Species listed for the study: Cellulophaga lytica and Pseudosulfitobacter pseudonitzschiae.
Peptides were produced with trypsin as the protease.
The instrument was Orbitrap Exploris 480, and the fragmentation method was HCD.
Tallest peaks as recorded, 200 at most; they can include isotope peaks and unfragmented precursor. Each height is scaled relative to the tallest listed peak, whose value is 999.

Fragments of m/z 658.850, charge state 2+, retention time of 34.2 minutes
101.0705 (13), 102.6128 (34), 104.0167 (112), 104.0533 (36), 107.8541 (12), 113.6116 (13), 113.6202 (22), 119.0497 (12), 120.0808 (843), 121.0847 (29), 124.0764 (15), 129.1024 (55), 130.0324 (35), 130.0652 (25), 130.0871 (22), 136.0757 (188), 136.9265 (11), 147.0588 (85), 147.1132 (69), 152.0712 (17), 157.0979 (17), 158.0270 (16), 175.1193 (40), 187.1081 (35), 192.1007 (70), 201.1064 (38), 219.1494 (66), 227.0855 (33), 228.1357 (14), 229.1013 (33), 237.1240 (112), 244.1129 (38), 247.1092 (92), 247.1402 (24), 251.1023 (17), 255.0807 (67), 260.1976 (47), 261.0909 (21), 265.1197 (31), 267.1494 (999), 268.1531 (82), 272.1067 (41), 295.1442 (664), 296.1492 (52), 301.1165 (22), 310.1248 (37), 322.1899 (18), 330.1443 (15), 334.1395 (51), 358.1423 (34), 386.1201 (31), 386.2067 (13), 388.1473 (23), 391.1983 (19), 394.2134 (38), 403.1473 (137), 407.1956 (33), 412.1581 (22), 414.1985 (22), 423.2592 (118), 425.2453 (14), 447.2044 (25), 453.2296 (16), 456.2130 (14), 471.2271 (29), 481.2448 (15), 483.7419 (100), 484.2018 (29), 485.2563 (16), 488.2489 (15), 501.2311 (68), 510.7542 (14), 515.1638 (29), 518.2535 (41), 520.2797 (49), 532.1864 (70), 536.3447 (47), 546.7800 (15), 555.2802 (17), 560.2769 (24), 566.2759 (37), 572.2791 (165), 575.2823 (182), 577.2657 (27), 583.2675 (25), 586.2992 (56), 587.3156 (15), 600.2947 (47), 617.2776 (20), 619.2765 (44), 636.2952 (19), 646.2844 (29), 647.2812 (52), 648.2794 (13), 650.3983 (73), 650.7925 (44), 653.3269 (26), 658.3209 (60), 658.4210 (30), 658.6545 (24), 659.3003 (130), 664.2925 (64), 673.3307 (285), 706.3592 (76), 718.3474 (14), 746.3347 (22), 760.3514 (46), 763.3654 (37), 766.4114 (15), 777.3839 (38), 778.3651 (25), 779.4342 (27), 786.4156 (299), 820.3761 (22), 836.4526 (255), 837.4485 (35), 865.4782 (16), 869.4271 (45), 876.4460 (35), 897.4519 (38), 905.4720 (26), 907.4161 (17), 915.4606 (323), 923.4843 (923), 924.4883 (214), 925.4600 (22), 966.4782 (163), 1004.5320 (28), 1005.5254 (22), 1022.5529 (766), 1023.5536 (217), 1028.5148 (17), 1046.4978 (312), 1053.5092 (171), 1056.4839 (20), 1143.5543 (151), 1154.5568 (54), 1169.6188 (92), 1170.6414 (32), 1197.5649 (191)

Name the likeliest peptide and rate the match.
1) FFVSGENLYLK (confidence 99%)

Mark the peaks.
imm F at 120.0808 | imm F 13C at 121.0847 | y(1)-H2O at 129.1024 | y(1)-NH3 at 130.0871 | imm Y at 136.0757 | y(1) at 147.1132 | int(VS) at 187.1081 | int(NL) at 228.1357 | y(2) at 260.1976 | a(2) at 267.1494 | a(2) 13C at 268.1531 | b(2) at 295.1442 | b(2) 13C at 296.1492 | int(GEN) at 301.1165 | int(SGEN) at 388.1473 | int(NLY) at 391.1983 | b(3) at 394.2134 | int(GENL) at 414.1985 | y(3) at 423.2592 | b(4) at 481.2448 | y(4) at 536.3447 | y(6) at 779.4342 | y(7) at 836.4526 | y(7) 13C at 837.4485 | y(8)-H2O at 905.4720 | y(8) at 923.4843 | y(8) 13C at 924.4883 | y(9) at 1022.5529 | y(9) 13C at 1023.5536 | y(10) at 1169.6188
Apparently also in the isolation window: YTSPYWLMEK, 2+, precursor 659.31. Ions: b(2) at 265.1197 | y(3) at 407.1956 | y(4) at 520.2797 | y(5) at 706.3592 | y(6) at 869.4271 | y(7) at 966.4782 | y(8) at 1053.5092 | y(9) at 1154.5568